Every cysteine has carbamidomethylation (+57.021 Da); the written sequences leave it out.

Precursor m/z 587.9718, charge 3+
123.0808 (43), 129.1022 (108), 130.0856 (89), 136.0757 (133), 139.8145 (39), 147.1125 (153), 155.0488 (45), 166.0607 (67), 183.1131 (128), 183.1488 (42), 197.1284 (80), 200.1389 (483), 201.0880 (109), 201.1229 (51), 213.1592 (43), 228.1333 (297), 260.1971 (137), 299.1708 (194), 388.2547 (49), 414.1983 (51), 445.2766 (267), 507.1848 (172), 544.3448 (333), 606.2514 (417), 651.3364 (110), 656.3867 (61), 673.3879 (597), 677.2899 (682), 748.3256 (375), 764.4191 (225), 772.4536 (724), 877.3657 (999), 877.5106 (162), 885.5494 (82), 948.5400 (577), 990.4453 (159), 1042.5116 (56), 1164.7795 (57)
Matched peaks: 147.1125 (y1), 260.1971 (y2), 388.2547 (y4), 445.2766 (y5), 544.3448 (y6), 673.3879 (y7), 772.4536 (y8), 885.5494 (y9), 166.0607 (b1), 507.1848 (b4), 606.2514 (b5), 677.2899 (b6), 748.3256 (b7), 877.3657 (b8), 990.4453 (b9), 129.1022 (y1-18), 130.0856 (y1-17), 201.0880 (int AE), 213.1592 (int IV), 299.1708 (int GGAI)
Sequence: (fo)-HPEDVAAEIVEVGGAIK
Est. probability: 0.85
Elemental formula: C77H124N20O27
Calculated mass: 1760.8945 Da
Bond coverage: 13 of 16
From protein: DUF4861 domain-containing protein (Fjoh_3122, A5FF84)
Species: Flavobacterium johnsoniae
Measured neutral mass: 1760.894 Da
Order not fixed by the main ion series: P2-D4, G14-A15

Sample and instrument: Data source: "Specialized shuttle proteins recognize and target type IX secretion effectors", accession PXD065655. The analysed material came from Flavobacterium johnsoniae. Experimental condition: strain: CJ1827 (streptomycin-resistant derivative of ATCC 17061); material: cell lysate; medium: Casitone Yeast Extract (CYE); extract: anti-GFP co-immunoprecipitation after DSSO cross-linking. The peptides come from proteins digested with trypsin. The instrument was Q Exactive Plus. Where isotope peaks gave a fragment's charge, it was converted to its singly charged m/z.